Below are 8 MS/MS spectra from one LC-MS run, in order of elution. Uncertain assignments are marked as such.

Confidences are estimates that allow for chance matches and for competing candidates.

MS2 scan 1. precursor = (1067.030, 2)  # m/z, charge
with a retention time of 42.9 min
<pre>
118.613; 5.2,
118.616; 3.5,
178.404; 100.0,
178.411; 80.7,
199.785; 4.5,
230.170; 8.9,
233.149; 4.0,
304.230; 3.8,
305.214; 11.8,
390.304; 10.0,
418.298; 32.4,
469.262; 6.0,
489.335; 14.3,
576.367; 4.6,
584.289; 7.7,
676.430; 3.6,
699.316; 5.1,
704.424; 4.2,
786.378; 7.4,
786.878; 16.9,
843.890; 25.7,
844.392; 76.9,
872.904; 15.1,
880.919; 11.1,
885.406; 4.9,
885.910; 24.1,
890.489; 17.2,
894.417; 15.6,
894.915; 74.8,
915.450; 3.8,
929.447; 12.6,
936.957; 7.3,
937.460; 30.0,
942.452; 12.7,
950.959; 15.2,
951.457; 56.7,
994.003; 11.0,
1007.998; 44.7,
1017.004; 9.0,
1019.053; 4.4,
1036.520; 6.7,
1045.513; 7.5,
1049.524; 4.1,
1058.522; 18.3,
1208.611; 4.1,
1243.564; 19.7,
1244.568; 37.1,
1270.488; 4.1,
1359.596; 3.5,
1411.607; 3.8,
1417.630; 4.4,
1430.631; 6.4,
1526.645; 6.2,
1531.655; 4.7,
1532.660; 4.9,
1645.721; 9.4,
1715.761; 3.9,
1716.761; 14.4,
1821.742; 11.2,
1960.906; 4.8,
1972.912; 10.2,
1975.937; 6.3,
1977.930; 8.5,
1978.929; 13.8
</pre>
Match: [TMTpro]-LASQADSTEQVDDTILT with a sodium ion in place of a proton (+21.982 Da); the site is not settled
Conf.: low
Fragment assignments:
233.149: y2+
305.214: intact tag
390.304: a1+
418.298: b1+
489.335: b2+
576.367: b3+
584.289: y5+
676.430: a4+
699.316: y6+
704.424: b4+
890.489: b6+
1058.522: precursor-NH3++
1243.564: y11+
1411.607: y13-H2O+
1715.761: y16+

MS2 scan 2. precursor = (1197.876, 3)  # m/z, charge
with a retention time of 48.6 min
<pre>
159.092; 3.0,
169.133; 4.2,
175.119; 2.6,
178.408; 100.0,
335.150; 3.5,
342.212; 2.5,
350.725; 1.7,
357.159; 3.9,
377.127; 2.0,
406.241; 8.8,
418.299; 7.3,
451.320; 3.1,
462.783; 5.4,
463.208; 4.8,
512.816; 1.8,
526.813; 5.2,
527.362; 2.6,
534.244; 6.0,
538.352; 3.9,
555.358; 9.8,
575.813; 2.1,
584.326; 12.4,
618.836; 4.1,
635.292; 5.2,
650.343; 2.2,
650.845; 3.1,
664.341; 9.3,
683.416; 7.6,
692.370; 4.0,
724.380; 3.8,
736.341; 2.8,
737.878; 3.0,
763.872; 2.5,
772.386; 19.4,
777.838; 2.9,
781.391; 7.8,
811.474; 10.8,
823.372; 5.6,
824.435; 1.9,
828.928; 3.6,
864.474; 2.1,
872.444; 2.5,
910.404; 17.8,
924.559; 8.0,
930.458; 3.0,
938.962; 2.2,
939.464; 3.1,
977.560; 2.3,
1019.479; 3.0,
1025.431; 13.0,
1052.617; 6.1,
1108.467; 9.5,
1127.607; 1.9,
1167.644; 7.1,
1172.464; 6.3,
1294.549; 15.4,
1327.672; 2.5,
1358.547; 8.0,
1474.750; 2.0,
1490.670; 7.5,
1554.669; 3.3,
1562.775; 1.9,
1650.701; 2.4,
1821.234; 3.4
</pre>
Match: [TMTpro]-LHQQLQDC[Carbamidomethyl]FSISDC[Carbamidomethyl]PVWM[Oxidation]DSSTTAQC[Carbamidomethyl]R via the M+1 peak
Conf.: high
PTMs: a TMTpro tag on the N-terminus, carbamidomethylation on C8, carbamidomethylation on C14, oxidation on M18 and carbamidomethylation on C26; Matched intensity: 64%; Source protein: Xylulose kinase (XYLB, O75191)
Fragment assignments:
159.092: immonium W
175.119: y1+
335.150: y2+
342.212: b3++
357.159: internal C[Carbamidomethyl]PV
406.241: b4++
418.299: b1+
462.783: b5++
463.208: y3+
526.813: b6++
527.362: a2+
534.244: y4+
555.358: b2+
575.813: b7-NH3++
584.326: b7++
635.292: y5+
664.341: b8++
683.416: b3+
736.341: y6+
737.878: b9++
772.386: b10-H2O++
777.838: y13++
781.391: b10++
811.474: b4+
823.372: y7+
828.928: b11-H2O++
872.444: b12-H2O++
910.404: y8+
924.559: b5+
930.458: b13-NH3++
938.962: b13++
939.464: b13++ M+1
1025.431: y9+
1052.617: b6+
1108.467: y10-CH4SO+
1167.644: b7+
1172.464: y10+
1294.549: y11-CH4SO+
1327.672: b8+
1358.547: y11+
1474.750: b9+
1490.670: y13-CH4SO+
1554.669: y13+
1650.701: y14-CH4SO+

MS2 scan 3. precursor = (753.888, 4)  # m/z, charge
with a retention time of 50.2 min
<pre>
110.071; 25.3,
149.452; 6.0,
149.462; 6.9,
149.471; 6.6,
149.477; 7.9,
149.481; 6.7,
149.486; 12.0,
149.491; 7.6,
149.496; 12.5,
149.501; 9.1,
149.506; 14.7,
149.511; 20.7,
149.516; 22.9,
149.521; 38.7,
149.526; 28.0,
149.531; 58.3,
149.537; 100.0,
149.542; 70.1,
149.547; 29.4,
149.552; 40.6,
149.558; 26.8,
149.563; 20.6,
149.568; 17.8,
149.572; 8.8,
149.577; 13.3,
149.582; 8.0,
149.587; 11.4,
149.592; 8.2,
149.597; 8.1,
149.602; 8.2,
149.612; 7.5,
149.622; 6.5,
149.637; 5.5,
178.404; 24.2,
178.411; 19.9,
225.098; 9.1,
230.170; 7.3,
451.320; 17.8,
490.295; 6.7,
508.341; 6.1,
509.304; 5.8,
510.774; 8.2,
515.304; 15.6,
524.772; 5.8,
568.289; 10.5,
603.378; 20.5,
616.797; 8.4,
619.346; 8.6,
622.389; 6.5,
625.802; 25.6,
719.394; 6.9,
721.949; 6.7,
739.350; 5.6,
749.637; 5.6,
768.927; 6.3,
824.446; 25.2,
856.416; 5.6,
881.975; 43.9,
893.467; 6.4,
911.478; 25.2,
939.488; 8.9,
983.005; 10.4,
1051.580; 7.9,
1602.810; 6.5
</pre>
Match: unidentified

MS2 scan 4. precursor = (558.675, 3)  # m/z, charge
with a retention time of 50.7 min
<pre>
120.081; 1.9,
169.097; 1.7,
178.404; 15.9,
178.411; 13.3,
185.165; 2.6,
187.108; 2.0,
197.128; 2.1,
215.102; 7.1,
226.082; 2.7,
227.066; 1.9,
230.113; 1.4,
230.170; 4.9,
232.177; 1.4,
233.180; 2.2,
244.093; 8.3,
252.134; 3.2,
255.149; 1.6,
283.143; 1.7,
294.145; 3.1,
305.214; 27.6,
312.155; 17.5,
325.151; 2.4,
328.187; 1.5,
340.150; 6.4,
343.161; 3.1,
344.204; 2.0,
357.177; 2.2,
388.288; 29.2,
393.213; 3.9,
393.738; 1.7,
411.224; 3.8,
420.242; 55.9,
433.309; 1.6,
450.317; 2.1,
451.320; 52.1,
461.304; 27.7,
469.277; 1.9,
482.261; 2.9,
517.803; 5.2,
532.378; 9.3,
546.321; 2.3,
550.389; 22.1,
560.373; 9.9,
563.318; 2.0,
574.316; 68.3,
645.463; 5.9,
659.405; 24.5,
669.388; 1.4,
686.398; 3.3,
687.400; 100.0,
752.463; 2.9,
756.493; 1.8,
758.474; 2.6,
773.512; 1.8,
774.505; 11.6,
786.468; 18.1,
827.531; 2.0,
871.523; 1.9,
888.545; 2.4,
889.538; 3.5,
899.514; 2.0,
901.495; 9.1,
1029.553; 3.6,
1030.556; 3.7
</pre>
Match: unidentified

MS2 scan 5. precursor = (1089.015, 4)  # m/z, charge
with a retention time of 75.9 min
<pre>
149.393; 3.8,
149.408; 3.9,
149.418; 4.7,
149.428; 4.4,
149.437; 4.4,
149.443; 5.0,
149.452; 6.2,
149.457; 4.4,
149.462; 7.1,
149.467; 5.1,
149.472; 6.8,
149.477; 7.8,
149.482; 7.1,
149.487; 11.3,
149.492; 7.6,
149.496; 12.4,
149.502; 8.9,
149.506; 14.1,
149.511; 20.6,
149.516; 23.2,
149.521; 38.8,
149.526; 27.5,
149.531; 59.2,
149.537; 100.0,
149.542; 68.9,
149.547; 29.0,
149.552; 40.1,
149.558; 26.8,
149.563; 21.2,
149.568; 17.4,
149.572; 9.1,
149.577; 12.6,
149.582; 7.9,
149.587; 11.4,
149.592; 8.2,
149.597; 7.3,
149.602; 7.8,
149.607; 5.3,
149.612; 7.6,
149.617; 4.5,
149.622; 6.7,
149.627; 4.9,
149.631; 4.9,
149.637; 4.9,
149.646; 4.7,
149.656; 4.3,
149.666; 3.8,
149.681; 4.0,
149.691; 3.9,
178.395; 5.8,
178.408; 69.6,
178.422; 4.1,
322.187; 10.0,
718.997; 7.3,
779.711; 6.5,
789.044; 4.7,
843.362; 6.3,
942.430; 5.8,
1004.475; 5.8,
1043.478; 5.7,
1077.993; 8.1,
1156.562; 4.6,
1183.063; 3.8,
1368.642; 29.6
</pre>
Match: [TMTpro]-SHVSSNGGGGGSNEHPLEM[Oxidation]PIC[Carbamidomethyl]AFQLPDLTVYNEDFR via the M+1 peak
Conf.: fairly high
PTMs: a TMTpro tag on the N-terminus, oxidation on M19 and carbamidomethylation on C22; Matched intensity: 10%; Source protein: OTU domain-containing protein 7B (OTUD7B, Q6GQQ9)
Fragment assignments:
322.187: y2+
718.997: b19+++
789.044: b21+++
843.362: y6+
942.430: y7+
1004.475: b18++
1043.478: y8+
1077.993: b19++
1156.562: y9+
1183.063: b21++
1368.642: y11+

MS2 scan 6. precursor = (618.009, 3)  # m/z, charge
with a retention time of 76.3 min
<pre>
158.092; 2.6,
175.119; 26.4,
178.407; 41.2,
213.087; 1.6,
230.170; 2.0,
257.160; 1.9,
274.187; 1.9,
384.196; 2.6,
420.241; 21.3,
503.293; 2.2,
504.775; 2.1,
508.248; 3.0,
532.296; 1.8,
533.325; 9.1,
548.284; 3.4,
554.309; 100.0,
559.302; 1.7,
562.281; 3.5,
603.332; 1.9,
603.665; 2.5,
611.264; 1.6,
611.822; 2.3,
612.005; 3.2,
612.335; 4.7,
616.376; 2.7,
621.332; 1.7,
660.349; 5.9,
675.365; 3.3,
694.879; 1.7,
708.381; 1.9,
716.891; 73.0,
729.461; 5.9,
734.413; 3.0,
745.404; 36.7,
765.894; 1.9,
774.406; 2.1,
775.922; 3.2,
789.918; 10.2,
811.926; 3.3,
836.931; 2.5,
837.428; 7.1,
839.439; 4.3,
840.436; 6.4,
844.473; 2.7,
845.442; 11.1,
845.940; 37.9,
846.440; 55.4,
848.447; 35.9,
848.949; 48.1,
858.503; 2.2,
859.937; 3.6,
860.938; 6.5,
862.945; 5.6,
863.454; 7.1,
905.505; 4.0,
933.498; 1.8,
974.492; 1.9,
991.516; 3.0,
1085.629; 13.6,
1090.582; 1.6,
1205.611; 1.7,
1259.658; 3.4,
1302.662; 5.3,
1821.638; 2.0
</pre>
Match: [TMTpro]-DLPDVQELITQVR with a sodium ion in place of a proton (+21.982 Da); the site is not settled
Conf.: fairly high
Source protein: Signal recognition particle subunit SRP68 (SRP68, Q9UHB9)
Fragment assignments:
158.092: y1-NH3+
175.119: y1+
213.087: internal PD
257.160: y2-NH3+
274.187: y2+
420.241: b1+
503.293: y4+
504.775: y8++
533.325: b2+
554.309: y9++
611.822: y10++
612.005: precursor-H2O+++
612.335: precursor-NH3+++
616.376: y5+
660.349: y11++
708.381: y12-NH3++
716.891: y12++
729.461: y6+
745.404: b4+
844.473: b5+
863.454: y7-NH3+
991.516: y8-NH3+
1090.582: y9-NH3+
1205.611: y10-NH3+
1302.662: y11-NH3+

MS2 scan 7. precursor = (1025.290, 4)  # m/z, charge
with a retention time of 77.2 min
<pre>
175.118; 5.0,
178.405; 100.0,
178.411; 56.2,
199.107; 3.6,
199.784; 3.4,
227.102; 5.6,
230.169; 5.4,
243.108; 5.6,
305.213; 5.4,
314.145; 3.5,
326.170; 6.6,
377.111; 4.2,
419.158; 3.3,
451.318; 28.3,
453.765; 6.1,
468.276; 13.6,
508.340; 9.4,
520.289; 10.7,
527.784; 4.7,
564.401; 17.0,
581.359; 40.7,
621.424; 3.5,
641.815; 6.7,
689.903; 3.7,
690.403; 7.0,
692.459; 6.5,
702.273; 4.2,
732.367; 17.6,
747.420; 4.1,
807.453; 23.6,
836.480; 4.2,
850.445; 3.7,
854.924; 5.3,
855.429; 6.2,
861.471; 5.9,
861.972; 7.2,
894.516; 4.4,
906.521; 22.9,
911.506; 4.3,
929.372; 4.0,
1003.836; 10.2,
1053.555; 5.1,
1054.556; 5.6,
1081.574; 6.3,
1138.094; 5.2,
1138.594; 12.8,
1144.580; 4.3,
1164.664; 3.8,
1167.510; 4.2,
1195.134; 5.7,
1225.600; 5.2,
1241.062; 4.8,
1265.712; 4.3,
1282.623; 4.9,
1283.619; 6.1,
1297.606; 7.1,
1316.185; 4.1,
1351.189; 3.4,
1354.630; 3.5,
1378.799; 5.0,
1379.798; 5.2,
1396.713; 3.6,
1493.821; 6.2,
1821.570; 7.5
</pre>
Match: [TMTpro]-YLPEVM[Oxidation]GDGLANQINNPEVEVDITK[TMTpro]PDMTIR via the M+2 peak
Conf.: fairly high
Close rivals: [TMTpro]-YLPEVM[Oxidation]GDGLANQINN[Deamidated]PEVEVDITK[TMTpro]PDMTIR via the M+1 peak [very low]
PTMs: a TMTpro tag on the N-terminus, oxidation on M6 and a TMTpro tag on K25; Matched intensity: 42%; Source protein: Glypican-1 (GPC1, P35052)
Fragment assignments (first sequence):
175.118: y1+
305.213: intact tag
314.145: internal ANQ
326.170: internal PEV
377.111: internal M[Oxidation]GDG
419.158: internal VM[Oxidation]GD
468.276: b1+
520.289: y4+
581.359: b2+
689.903: y9++
690.403: y9++ M+1
732.367: y6+
747.420: y10++
807.453: b4+
855.429: y28++++
861.471: y12++
861.972: y12++ M+1
906.521: b5+
1053.555: b6+
1054.556: b6+ M+1
1138.094: y17++
1138.594: y17++ M+1
1164.664: y7+
1225.600: b8+
1265.712: y8+
1282.623: b9+
1283.619: b9+ M+1
1378.799: y9+
1379.798: y9+ M+1
1493.821: y10+

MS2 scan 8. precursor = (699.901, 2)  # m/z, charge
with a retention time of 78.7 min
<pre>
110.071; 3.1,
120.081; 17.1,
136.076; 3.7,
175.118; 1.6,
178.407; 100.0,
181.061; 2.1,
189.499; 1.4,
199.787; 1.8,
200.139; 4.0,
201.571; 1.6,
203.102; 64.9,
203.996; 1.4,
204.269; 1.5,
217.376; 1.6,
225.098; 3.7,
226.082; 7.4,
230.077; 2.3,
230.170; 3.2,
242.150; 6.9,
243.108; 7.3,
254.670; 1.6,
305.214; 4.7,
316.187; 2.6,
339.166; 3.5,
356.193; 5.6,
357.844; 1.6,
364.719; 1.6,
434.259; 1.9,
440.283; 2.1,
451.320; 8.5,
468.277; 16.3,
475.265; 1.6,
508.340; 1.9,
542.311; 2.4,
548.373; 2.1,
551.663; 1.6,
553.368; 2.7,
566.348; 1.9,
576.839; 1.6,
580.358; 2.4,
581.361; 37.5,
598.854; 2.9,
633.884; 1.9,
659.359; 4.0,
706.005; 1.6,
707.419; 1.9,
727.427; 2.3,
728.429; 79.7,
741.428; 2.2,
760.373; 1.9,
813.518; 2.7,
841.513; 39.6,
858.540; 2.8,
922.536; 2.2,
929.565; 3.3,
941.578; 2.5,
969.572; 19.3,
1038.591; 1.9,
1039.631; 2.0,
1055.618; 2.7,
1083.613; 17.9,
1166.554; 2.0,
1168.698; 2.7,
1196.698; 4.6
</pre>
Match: [TMTpro]-YLFLQNLPS
Conf.: high
PTMs: a TMTpro tag on the N-terminus; Matched intensity: 63%; Source protein: tRNA (cytosine(72)-C(5))-methyltransferase NSUN6 (NSUN6, Q8TEA1)
Fragment assignments:
120.081: immonium F
136.076: immonium Y
203.102: y2+
242.150: internal LQ
243.108: internal QN
305.214: intact tag
316.187: y3+
356.193: internal LQN
440.283: a1+
468.277: b1+
553.368: a2+
581.361: b2+
728.429: b3+
813.518: a4+
841.513: b4+
941.578: a5+
969.572: b5+
1055.618: a6+
1083.613: b6+
1168.698: a7+
1196.698: b7+

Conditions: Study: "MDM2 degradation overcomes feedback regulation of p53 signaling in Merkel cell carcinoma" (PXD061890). The sample originates from Homo sapiens. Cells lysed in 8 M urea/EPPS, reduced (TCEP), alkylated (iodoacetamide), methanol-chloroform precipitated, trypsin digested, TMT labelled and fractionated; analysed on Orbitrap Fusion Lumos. Cleaved with trypsin. For these measurements the instrument was Orbitrap Fusion Lumos and fragmentation was done by HCD.